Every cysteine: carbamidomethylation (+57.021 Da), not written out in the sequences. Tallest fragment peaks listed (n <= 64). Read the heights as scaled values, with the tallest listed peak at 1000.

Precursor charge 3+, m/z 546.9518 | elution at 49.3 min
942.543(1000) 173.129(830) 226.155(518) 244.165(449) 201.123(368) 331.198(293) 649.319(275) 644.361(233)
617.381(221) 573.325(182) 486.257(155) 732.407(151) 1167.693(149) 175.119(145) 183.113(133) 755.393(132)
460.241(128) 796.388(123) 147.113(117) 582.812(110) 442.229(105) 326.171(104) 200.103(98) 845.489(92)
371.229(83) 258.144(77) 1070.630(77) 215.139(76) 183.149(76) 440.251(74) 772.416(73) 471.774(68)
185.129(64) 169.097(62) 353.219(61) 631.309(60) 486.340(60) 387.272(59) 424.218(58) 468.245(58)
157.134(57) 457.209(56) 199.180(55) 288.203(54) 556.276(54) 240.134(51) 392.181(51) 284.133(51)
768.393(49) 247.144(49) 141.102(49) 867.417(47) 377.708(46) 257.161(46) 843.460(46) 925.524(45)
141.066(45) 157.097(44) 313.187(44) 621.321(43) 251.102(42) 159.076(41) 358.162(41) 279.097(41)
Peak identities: y1 (147.113); y3-H2O++ (157.097); y2-H2O (226.155); b2-H2O (240.134); y2 (244.165); b2 (258.144); y3-H2O (313.187); y3 (331.198); b3-H2O (353.219); internal-ELD (358.162); b3 (371.229); y7-H2O++ (377.708); internal-LDY (392.181); y4-H2O (442.229); y4 (460.241); b4-H2O (468.245); b4 (486.257); y5 (573.325); a5 (621.321); b5-H2O (631.309); y6 (644.361); b5 (649.319); y7-NH3 (755.393); a6 (768.393); y7 (772.416); b6 (796.388); y8 (843.460); b7 (867.417)
Best hit: KELDYFAQALESPK 99%
Calculated mass: 1637.8301 Da | Precursor error: +2.1 ppm | Protein's organism: Madurella mycetomatis | Observed mass: 1637.834 Da | Order taken from the database: K1-E2

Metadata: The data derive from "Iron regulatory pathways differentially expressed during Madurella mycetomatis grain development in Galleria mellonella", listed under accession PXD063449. Source organism: Madurella mycetomatis. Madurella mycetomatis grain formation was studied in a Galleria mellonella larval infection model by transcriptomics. Sample conditions: strain: MM55; material: mycelia; treatment: iron limitation; time: 7 days; medium: iron-deplete yeast nitrogen base with glucose and glutamine, pH 6.5; extract: SDS lysate, FASP tryptic digest. The peptides come from proteins digested with trypsin. Note that the data were acquired on Q Exactive with HCD fragmentation.